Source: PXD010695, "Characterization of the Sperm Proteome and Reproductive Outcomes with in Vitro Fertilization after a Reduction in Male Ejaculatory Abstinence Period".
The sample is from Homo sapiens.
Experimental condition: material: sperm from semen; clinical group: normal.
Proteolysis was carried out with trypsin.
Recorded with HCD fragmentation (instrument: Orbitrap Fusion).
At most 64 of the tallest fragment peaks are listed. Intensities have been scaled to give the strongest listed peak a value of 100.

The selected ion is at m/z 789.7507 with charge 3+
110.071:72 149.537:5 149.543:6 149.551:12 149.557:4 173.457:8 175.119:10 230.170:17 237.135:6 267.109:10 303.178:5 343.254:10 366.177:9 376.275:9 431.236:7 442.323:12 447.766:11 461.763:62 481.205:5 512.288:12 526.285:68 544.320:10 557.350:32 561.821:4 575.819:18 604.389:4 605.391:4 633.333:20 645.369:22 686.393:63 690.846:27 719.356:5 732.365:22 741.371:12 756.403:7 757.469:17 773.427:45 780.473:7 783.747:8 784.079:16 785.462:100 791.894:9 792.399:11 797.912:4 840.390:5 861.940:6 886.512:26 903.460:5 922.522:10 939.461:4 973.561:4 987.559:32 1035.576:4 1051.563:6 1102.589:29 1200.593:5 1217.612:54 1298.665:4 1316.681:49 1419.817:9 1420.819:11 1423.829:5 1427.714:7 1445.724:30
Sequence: (+229.16)-LVN(+0.98)EVHEVDDTIQTLQQR
Certainty: 0.99
Mods: a TMT 6/10/11-plex tag on the N-terminus and deamidation on N3
Elemental formula: C98[13C]4H168N27[15N]O36
Monoisotopic mass: 2366.2281 Da
Mass error: +0.9 ppm
Bonds covered: 17 of 17
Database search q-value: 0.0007
Source protein: Tektin-3 (TEKT3, Q9BXF9)
Residues: 420-437
Protein's organism: Homo sapiens
Neutral mass: 2366.230 Da
Matched peaks: b5 = 785.462, H immonium = 110.071, b7++ = 526.285, b4 = 686.393, b6++ = 461.763, y10 = 1217.612, y11 = 1316.681, y6 = 773.427, b3 = 557.350, y8 = 987.559, y12 = 1445.724, y9 = 1102.589, b10++ = 690.846, y7 = 886.512, b11-H2O++ = 732.365, y5 = 645.369, b9++ = 633.333, b8++ = 575.819, a5 = 757.469, cleaved tag = 230.170, precursor-NH3+++ = 784.079, b11++ = 741.371, b2 = 442.323, y13++ isotope = 792.399, int HE = 267.109, b6 = 922.522, y1 = 175.119, y4 = 544.320, b1 = 343.254, y13++ = 791.894, int EVH = 366.177, precursor-H2O+++ = 783.747, y12-H2O = 1427.714, y3 = 431.236, y6-NH3 = 756.403, b7 = 1051.563, int VH = 237.135, b13++ = 861.940, y10-NH3 = 1200.593, y2 = 303.178, b14-H2O++ = 903.460, int N(+0.98)EVH = 481.205, b12++ = 797.912, y11-H2O = 1298.665